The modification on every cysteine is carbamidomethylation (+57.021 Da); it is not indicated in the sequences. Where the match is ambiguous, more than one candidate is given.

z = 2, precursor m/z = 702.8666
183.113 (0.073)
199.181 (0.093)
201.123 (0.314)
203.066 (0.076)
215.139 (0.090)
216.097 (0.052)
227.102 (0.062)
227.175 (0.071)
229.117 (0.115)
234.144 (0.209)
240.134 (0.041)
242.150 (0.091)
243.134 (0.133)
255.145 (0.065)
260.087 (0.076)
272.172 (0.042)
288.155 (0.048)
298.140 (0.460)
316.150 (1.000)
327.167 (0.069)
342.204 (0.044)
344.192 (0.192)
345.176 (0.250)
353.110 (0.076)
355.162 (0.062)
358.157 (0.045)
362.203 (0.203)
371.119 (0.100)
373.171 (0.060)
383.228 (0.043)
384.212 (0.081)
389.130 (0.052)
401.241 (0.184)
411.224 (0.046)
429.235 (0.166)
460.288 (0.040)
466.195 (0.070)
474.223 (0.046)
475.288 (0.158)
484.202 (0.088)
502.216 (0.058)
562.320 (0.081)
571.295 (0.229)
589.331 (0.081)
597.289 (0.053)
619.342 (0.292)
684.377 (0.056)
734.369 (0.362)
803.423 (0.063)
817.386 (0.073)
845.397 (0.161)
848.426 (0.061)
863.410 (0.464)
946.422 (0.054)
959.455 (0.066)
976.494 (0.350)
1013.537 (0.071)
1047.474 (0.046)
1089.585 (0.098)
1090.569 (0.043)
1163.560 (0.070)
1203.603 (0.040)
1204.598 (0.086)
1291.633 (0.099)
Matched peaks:
* 234.144 = y2 +SK
* 362.203 = y3 +Q
* 475.288 = y4 +L
* 562.320 = y5 +S
* 619.342 = y6 +G
* 734.369 = y7 +D
* 863.410 = y8 +E
* 976.494 = y9 +L
* 1089.585 = y10 +L
* 1204.598 = y11 +D
* 1291.633 = y12 +S
* 201.123 = b2 +IS
* 316.150 = b3 +D
* 429.235 = b4 +L
* 344.192 = y3-18
* 345.176 = y3-17
* 845.397 = y8-18
* 183.113 = b2-18
* 298.140 = b3-18
* 411.224 = b4-18
* 288.155 = a3
* 401.241 = a4
* 199.181 = internal LL-28
* 203.066 = internal SD
* 215.139 = internal LE-28
* 216.097 = internal QS
* 227.175 = internal LL
* 229.117 = internal DL
* 242.150 = internal LQ
* 243.134 = internal LE
* 260.087 = internal DGS
* 342.204 = internal DLL
* 373.171 = internal DGSL
* 389.130 = internal EDGS
Candidate: ISDLLEDGSLQSK (99%)
Calculated mass: 1403.7144 Da
Mass error: +3.0 ppm
Bonds covered: 11 of 12
Protein match: Translocon-associated protein subunit beta (LMXM_29_3150, E9B189)
Taxon: Leishmania mexicana
Stretches of unproven order: S12-K13

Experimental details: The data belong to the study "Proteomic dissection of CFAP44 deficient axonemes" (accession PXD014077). The sample under study is from Leishmania mexicana MHOM/GT/2001/U1103. Digestion was done with trypsin. Data were collected with HCD fragmentation on Q Exactive.